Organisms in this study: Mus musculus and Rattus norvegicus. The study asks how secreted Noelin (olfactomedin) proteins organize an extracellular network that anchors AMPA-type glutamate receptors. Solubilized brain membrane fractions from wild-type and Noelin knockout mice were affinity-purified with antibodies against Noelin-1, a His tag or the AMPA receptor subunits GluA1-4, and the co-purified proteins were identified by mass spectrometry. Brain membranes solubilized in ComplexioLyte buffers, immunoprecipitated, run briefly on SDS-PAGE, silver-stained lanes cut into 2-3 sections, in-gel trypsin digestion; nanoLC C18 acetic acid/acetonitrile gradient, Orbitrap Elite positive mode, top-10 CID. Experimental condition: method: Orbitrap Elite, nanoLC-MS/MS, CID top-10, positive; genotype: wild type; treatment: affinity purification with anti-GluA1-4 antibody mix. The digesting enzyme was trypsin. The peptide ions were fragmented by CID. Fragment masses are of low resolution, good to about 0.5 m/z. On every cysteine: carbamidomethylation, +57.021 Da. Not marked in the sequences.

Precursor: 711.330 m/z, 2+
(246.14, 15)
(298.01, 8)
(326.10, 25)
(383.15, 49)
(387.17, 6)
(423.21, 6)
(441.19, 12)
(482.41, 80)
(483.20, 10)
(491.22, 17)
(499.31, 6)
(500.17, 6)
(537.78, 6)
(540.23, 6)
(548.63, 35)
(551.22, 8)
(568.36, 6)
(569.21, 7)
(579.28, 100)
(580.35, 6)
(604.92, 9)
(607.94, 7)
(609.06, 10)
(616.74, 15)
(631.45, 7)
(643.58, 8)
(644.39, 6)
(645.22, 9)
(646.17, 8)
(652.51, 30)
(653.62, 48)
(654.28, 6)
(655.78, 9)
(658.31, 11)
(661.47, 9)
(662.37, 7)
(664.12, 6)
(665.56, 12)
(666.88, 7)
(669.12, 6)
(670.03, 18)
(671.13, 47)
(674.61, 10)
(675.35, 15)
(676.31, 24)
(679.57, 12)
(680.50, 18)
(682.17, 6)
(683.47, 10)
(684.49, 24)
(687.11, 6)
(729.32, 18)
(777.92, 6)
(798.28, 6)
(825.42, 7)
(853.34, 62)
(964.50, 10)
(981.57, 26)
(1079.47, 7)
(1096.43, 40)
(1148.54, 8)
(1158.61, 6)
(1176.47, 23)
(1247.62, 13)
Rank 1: (+27.99)-SPIDQCNPVHAR (75%); else S(+27.99)PIDQCNPVHAR (15%)
Same sequence; the site is what is uncertain.
Fragment ions (first sequence): {"246.14": "y2 +AR", "383.15": "y3 +H", "482.41": "y4 +V", "579.28": "y5 +P", "853.34": "y7 +CN", "981.57": "y8 +Q", "491.22": "y8++", "1096.43": "y9 +D", "548.63": "y9++", "653.62": "y11++ +PI", "326.10": "b3 +(+27.99)-SPI", "441.19": "b4 +D", "569.21": "b5 +Q", "729.32": "b6 +C", "1176.47": "b10", "1247.62": "b11 +A", "675.35": "y6-H2O", "676.31": "y6-NH3", "964.50": "y8-NH3", "1079.47": "y9-NH3", "423.21": "b4-H2O", "551.22": "b5-H2O", "825.42": "b7-H2O", "1158.61": "b10-H2O", "298.01": "a3", "1148.54": "a10", "580.35": "y5 iso1"}